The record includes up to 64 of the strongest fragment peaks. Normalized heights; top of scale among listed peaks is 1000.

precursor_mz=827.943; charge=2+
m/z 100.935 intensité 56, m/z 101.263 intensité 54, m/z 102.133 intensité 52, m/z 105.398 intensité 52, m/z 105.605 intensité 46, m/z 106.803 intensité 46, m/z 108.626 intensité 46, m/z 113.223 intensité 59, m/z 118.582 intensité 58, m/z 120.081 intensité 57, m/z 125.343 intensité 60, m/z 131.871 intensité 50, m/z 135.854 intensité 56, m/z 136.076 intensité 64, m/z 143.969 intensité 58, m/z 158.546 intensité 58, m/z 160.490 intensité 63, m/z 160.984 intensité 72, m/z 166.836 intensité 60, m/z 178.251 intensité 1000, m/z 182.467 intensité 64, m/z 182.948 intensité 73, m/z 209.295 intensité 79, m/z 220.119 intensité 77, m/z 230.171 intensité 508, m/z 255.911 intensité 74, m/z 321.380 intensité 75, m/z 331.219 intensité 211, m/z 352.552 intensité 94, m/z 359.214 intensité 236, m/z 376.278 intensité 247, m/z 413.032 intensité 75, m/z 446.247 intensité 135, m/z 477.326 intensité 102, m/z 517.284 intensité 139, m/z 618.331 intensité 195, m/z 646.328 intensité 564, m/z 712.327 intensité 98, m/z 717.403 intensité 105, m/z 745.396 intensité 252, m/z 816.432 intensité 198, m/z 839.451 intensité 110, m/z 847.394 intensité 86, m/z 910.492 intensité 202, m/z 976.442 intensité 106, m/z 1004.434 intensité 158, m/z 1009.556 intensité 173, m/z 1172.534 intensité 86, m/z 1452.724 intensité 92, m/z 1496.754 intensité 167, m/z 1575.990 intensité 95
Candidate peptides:
1. (tmt)-ESAEVAC(cam)TTTK(tmt) | firm
Molecular formula: C63[13C]8H121N15[15N]2O25S
Monoisotopic mass: 1653.8649 Da
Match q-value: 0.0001
Protein: Phosphate transport regulator (Dhaf_4359, B8FVG2)
Position in protein: 17-27
Measured neutral mass: 1653.871 Da
Residues the ladder does not order: C7-T9
Peaks accounted for: 646.33 [b4+] | 230.17 [intact tag] | 745.40 [b5+] | 376.28 [y1+] | 359.21 [b1+] | 331.22 [a1+] | 910.49 [y6+] | 816.43 [b6+] | 618.33 [a4+] | 1009.56 [y7+] | 517.28 [b3+] | 446.25 [b2+] | 839.45 [y5+] | 717.40 [a5+] | 477.33 [y2+]

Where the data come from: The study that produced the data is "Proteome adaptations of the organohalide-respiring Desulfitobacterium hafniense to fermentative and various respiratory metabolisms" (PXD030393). The origin of the sample is Desulfitobacterium hafniense DCB-2. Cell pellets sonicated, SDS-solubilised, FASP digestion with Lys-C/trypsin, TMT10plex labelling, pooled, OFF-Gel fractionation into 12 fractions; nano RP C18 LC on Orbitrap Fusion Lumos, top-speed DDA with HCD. Sample conditions: strain: DCB-2; material: cells; extract: OFF-Gel peptide fraction; fraction: 01. Protein digestion was performed with trypsin. Instrument used: Orbitrap Fusion Lumos. Fragmentation used: HCD.